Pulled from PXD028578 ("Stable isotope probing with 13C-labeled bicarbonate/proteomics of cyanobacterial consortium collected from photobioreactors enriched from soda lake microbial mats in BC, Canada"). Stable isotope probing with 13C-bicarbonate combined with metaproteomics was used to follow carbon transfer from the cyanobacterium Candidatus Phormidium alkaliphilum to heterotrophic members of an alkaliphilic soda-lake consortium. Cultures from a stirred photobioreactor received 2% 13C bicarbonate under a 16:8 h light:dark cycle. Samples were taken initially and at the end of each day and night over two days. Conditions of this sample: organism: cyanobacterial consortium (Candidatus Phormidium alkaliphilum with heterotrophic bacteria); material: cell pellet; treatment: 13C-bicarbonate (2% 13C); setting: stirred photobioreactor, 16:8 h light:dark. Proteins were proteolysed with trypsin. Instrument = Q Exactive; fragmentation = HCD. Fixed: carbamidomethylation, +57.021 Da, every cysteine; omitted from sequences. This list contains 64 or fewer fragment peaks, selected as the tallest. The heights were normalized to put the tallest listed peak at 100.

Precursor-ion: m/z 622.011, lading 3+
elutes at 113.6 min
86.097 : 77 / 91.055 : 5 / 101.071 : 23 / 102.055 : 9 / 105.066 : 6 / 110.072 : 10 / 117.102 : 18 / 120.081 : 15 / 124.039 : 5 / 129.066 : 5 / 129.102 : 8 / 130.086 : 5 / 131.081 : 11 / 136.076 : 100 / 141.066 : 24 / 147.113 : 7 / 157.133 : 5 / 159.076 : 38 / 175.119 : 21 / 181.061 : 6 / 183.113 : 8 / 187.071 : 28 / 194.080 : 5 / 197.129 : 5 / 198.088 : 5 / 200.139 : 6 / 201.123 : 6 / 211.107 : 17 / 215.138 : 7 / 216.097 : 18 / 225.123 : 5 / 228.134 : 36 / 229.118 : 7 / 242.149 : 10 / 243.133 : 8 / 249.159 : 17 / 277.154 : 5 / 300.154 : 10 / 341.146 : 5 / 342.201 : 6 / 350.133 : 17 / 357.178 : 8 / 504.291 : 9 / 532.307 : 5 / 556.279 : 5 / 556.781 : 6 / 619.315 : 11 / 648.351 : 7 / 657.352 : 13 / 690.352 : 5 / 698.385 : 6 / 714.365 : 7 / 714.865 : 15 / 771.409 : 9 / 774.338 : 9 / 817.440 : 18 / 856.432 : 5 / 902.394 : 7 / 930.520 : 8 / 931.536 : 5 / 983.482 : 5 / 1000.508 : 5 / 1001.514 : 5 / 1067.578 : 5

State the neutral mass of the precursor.
1863.011 Da, calculated as (m/z − 1.00728) × 3.

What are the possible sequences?
1) VQEIVVEHLGVEASQVK (0.99)

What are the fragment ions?
  86.097 imm L/I
  228.134 b2
  101.071 imm Q
  817.440 y8
  211.107 b2-NH3
  300.154 int(VEA)
  110.072 imm H
  102.055 imm E
  357.178 b3
  930.520 y9
  129.102 y1-H2O
  147.113 y1
  648.351 y12++
  200.139 a2
  342.201 int(EIV)
  130.086 y1-NH3
  532.307 y5
  1067.578 y10

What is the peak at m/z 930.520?
The peak at m/z 930.520 comes from y9, that is, the last 9 residues (LGVEASQVK), charge 1+.

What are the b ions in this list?
b2 and b3.

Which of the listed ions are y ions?
y1, y5, y8, y9, y10 and y12.

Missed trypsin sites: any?
No missed sites.